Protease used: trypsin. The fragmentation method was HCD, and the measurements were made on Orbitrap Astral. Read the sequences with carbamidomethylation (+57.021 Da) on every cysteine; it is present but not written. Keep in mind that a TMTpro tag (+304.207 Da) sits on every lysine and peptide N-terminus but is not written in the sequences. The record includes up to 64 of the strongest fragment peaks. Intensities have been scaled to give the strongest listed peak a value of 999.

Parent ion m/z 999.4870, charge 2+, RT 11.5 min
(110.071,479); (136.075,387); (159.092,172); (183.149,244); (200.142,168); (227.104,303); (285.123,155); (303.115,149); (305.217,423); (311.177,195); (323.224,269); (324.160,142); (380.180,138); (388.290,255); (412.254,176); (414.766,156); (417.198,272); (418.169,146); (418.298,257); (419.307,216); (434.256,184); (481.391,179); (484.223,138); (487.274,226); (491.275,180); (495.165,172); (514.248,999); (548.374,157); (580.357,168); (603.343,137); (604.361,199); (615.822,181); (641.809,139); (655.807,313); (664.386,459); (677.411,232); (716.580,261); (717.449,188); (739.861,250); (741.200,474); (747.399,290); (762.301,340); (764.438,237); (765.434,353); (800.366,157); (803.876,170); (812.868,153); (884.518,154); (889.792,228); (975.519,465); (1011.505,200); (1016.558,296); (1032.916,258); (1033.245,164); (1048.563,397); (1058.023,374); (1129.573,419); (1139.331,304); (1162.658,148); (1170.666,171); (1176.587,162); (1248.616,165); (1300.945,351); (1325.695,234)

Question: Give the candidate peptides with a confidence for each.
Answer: EGILSDEIYCPPETA, 0.99

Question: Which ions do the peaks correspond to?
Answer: {"514.248": "y5", "1048.563": "b7", "136.075": "immonium Y", "417.198": "y4", "604.361": "b3", "717.449": "b4", "434.256": "b1", "491.275": "b2"}

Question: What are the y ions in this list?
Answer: y4 and y5.